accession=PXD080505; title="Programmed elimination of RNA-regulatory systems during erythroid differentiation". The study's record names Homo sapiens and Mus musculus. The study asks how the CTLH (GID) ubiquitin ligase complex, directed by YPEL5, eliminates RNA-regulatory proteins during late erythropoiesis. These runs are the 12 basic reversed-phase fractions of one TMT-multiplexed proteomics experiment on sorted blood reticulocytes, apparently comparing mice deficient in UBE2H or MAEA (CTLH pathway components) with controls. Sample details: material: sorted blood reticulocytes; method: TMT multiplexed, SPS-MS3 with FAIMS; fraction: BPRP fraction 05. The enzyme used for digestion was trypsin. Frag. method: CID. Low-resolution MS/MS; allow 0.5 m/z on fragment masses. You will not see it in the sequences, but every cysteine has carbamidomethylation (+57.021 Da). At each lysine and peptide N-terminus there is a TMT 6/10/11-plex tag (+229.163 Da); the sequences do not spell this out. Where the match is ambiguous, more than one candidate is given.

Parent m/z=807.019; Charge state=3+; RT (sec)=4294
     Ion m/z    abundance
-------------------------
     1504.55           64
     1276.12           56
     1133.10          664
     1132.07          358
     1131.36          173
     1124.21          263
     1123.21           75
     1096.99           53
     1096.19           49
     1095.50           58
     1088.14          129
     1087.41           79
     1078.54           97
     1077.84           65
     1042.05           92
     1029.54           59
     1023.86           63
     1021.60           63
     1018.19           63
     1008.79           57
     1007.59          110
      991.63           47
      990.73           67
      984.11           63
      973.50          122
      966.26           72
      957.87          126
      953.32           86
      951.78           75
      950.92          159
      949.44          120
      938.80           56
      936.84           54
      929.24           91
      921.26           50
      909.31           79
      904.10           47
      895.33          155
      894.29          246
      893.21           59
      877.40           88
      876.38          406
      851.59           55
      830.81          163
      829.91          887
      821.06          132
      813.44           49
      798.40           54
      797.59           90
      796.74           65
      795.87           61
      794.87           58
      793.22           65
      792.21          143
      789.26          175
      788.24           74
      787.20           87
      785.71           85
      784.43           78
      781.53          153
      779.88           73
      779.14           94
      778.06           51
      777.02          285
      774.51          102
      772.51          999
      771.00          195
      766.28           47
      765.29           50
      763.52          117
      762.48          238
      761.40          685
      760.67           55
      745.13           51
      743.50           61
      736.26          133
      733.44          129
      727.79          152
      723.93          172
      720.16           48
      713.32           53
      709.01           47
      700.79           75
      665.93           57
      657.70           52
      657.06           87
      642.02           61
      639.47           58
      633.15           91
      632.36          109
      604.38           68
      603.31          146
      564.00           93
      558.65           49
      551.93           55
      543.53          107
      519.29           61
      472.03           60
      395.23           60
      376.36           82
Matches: unassigned